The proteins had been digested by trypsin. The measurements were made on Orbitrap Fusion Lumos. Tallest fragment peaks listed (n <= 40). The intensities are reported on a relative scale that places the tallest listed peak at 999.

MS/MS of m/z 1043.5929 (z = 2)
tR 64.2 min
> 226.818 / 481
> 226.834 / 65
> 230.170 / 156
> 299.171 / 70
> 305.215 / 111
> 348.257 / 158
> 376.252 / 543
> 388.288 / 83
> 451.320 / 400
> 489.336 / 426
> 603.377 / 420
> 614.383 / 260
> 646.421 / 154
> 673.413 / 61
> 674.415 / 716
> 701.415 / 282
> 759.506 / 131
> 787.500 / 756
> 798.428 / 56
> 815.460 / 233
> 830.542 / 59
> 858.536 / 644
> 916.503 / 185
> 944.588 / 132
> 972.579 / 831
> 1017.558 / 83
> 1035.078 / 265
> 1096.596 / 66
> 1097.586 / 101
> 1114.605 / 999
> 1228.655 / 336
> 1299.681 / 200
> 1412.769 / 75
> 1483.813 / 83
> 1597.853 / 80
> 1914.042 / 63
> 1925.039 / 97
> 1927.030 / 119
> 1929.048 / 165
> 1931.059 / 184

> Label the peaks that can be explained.
1114.605: y(7) | 972.579: b(7) | 787.500: b(5) | 674.415: b(4) | 858.536: b(6) | 376.252: b(1) | 489.336: b(2) | 603.377: b(3) | 451.320: y(1) | 1228.655: y(8) | 701.415: y(3) | 1035.078: precursor-NH3²⁺ | 614.383: y(2) | 815.460: y(4) | 1299.681: y(9) | 916.503: y(5) | 348.257: a(1) | 646.421: a(4) | 944.588: a(7) | 759.506: a(5) | 305.215: cleaved tag | 1097.586: y(7)-NH3 | 1017.558: y(6) | 1483.813: y(11) | 1597.853: y(12) | 1412.769: y(10) | 299.171: int. INA | 1096.596: y(7)-H2O | 830.542: a(6) | 798.428: y(4)-NH3

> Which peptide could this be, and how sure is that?
(tmtpro)-AINALANPTTNSYK(tmtpro)
How sure: firm, 99%